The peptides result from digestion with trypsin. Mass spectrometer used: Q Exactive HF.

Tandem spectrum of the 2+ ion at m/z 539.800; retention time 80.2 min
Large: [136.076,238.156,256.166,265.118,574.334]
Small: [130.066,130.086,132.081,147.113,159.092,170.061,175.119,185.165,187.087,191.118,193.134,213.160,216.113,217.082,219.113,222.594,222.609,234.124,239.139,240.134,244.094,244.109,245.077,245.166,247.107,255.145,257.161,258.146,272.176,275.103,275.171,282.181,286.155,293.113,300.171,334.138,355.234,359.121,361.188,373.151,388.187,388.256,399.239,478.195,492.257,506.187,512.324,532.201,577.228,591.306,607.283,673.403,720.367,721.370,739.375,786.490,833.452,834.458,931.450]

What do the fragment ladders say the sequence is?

The precursor, m/z 539.800 with charge state 2+, has neutral mass 1077.585 Da.

y ions, from the C-terminus, starting at water plus a proton (19.018):
y1 147.113: +128.095 = K
y2 275.171: +128.058 = Q
y3 388.256: +113.085 = L/I
y4 574.334: +186.078 = W
y5 673.403: +99.069 = V
y6 786.490: +113.087 = L/I
Subtract the last y ion from the whole peptide (MH+): 292.10 = possibly E + Y (order not shown)

These singly charged ions give only part of the sequence: [292.10]LVWLQK. Each L may be isoleucine.

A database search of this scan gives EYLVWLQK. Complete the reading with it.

EY weighs 292.106, for the gap of 292.10.
The peptide's calculated mass is 1077.586 Da.

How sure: almost certain
Identified fragments: y1-NH3 = 130.086; imm Y = 136.076; y1 = 147.113; imm W = 159.092; y2-H2O = 257.161; y2-NH3 = 258.146; a2 = 265.118; b2-H2O = 275.103; y2 = 275.171; b2 = 293.113; b3-H2O = 388.187; y3 = 388.256; int LVW = 399.239; int LVWL = 512.324; y4 = 574.334; y5 = 673.403; y6 = 786.490